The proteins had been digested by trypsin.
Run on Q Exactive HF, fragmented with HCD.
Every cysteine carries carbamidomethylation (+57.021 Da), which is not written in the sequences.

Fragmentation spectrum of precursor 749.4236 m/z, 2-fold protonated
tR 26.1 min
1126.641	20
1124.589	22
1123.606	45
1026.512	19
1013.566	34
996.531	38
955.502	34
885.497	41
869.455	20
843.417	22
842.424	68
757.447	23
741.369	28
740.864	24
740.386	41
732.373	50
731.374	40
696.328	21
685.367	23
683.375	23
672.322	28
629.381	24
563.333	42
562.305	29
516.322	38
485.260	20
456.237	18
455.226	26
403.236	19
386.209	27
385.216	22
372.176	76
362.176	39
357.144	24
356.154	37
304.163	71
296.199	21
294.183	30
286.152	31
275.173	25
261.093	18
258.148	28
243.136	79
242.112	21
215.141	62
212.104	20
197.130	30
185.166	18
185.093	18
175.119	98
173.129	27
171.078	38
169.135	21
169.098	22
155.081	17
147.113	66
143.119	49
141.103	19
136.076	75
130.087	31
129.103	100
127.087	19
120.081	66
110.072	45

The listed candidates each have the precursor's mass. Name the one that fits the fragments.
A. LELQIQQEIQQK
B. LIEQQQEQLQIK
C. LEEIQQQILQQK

C (LEEIQQQILQQK). b and y ions matched: 5 for A, 2 for B and 11 for C.

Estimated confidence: very strong
Fragment matches: 129.103 is y1-H2O; 130.087 is y1-NH3; 147.113 is y1; 215.141 is a2; 243.136 is b2; 258.148 is y2-NH3; 275.173 is y2; 372.176 is b3; 385.216 is y3-H2O; 386.209 is y3-NH3; 403.236 is y3; 485.260 is b4; 516.322 is y4; 741.369 is b6; 757.447 is y6; 996.531 is y8-NH3; 1013.566 is y8; 1126.641 is y9